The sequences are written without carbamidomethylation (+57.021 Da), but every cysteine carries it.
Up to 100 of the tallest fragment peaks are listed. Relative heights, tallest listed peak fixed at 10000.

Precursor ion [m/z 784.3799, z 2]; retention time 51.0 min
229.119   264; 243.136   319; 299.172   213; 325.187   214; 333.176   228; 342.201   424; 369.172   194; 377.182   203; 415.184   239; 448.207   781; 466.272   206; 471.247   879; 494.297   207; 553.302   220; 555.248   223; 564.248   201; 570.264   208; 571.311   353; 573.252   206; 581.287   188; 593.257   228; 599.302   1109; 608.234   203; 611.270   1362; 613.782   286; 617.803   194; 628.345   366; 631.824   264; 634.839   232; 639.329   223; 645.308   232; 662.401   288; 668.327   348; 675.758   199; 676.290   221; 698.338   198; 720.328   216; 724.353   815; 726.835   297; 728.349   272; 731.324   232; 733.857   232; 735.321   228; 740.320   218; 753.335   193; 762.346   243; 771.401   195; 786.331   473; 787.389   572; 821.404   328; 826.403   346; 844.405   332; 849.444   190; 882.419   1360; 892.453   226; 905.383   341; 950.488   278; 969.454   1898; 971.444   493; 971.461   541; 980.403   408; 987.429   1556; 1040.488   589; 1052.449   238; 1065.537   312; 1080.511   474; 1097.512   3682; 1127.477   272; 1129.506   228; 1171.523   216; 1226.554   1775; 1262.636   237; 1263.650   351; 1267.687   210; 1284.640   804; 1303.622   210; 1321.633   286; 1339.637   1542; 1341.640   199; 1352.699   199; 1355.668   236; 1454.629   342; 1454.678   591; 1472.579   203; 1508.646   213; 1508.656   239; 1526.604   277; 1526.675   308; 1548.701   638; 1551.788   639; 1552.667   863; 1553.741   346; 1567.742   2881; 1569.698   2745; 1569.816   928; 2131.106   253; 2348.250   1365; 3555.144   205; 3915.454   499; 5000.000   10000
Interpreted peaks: [(333.176, "y3"), (448.207, "y4"), (611.270, "y5"), (724.353, "y6"), (882.419, "y8"), (969.454, "y9"), (1040.488, "y10"), (1097.512, "y11"), (1226.554, "y12"), (613.782, "y12++"), (1339.637, "y13"), (1454.678, "y14"), (229.119, "b2"), (342.201, "b3"), (471.247, "b4"), (599.302, "b6"), (844.405, "b9"), (593.257, "y5-H2O"), (1321.633, "y13-H2O"), (581.287, "b6-H2O"), (668.327, "b7-H2O"), (826.403, "b9-H2O"), (571.311, "a6"), (1567.742, "parent"), (415.184, "int(DIEG)")]
Best hit: IDIEGASGTLYDGEK
Reliability: 99%
Molecular formula: C67H106N16O27
Backbone bonds with an ion: 11 of 14
Neutral mass: 1566.745 Da
Stretches of unproven order: G8-T9, G13-K15

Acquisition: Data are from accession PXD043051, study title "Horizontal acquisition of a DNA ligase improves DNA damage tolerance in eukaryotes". The sample material stems from Adineta vaga. Proteolysis: trypsin. Spectra from timsTOF Pro.